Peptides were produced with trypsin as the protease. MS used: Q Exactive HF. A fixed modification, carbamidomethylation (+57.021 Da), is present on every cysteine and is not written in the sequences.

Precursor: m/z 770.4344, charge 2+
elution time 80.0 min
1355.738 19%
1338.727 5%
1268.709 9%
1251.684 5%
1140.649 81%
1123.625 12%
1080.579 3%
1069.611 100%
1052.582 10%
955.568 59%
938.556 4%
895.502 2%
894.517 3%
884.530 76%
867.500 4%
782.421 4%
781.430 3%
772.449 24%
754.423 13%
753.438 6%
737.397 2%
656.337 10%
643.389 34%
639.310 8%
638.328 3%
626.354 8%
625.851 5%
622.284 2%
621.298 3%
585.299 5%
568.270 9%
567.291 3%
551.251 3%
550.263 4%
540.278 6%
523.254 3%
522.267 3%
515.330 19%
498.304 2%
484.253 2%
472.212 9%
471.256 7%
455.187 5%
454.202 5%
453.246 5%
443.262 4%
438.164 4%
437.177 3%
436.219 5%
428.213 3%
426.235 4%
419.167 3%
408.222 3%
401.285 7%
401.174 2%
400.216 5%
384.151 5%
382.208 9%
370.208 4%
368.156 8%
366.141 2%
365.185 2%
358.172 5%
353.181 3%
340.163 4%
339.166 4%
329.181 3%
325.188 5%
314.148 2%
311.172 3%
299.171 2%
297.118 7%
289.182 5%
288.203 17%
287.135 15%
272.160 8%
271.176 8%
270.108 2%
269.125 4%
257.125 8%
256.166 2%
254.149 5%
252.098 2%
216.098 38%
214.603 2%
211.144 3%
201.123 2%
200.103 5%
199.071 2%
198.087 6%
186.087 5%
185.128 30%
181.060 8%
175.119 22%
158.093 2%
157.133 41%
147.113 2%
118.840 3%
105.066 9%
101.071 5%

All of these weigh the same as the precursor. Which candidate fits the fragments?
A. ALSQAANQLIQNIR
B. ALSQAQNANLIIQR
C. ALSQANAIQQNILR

Answer: C

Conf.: 0.99
Peak labels: 175.119: y(1), 288.203: y(2), 401.285: y(3), 515.330: y(4), 643.389: y(5), 884.530: y(7), 955.568: y(8), 1069.611: y(9), 1140.649: y(10), 1268.709: y(11), 1355.738: y(12), 185.128: b(2), 272.160: b(3), 400.216: b(4), 471.256: b(5), 585.299: b(6), 656.337: b(7), 158.093: y(1)-NH3, 271.176: y(2)-NH3, 498.304: y(4)-NH3, 754.423: y(6)-NH3, 867.500: y(7)-NH3, 1052.582: y(9)-NH3, 1123.625: y(10)-NH3, 1251.684: y(11)-NH3, 254.149: b(3)-H2O, 382.208: b(4)-H2O, 453.246: b(5)-H2O, 567.291: b(6)-H2O, 568.270: b(6)-NH3, 638.328: b(7)-H2O, 639.310: b(7)-NH3, 157.133: a(2), 443.262: a(5), 186.087: AN internal, 198.087: SQ-H2O internal, 200.103: QA internal, 201.123: LS internal, 216.098: SQ internal, 257.125: QQ internal, 269.125: SQA-H2O internal, 287.135: SQA internal, 299.171: NAI internal, 311.172: LSQ-H2O internal, 314.148: QAN internal, 329.181: LSQ internal, 370.208: IQQ internal, 484.253: IQQN internal, 101.071: immonium Q